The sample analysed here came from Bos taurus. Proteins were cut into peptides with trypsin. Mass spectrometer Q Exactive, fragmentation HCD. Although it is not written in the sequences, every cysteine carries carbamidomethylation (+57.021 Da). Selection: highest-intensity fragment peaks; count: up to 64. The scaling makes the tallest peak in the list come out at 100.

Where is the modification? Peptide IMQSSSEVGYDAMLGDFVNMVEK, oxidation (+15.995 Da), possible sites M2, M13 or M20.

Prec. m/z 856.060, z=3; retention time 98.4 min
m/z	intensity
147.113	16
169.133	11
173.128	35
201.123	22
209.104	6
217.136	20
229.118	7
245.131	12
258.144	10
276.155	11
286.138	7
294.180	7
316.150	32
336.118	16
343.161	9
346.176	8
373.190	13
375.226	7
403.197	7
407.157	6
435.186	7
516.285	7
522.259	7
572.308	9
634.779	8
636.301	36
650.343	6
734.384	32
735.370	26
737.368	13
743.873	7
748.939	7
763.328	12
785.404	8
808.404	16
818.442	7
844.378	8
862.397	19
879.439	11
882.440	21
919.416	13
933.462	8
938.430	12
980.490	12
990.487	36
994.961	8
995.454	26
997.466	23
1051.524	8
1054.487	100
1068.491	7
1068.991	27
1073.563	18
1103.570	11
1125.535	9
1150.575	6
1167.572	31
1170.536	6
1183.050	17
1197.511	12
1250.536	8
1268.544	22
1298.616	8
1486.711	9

M20 is the modified position, so the peptide reads IMQSSSEVGYDAMLGDFVNM[Oxidation]VEK. y5+ at 636.301, y9+ at 1054.487 and y10+ at 1167.572 can be matched with the modification on M20, but not with it on M13. M20, not M2, is consistent with y5+ at 636.301, y9+ at 1054.487 and y10+ at 1167.572.

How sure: 0.99
Marked peaks:
147.11  y1+
201.12  int EV-CO
217.14  a2+
229.12  int EV
245.13  b2+
258.14  y2-H2O+
276.16  y2+
286.14  int EVG
316.15  int SEV
336.12  int GYD
373.19  b3+
375.23  y3+
407.16  int GYDA
435.19  int VGYD
522.26  y4+
636.30  y5+
735.37  y6+
763.33  b7+
818.44  y7-CH4SO+
862.40  b8+
882.44  y7+
919.42  b9+
933.46  y8-CH4SO+
990.49  y9-CH4SO+
997.47  y8+
1054.49  y9+
1103.57  y10-CH4SO+
1167.57  y10+
1197.51  b11+
1250.54  b12-H2O+
1268.54  b12+
1298.62  y11+
Apparently also in the isolation window: LCYVALDFEQEM[Oxidation]ATAASSSSLEK (3+), giving y7+ 737.37, y8+ 808.40, y9+ 879.44, y10+ 980.49, y11+ 1051.52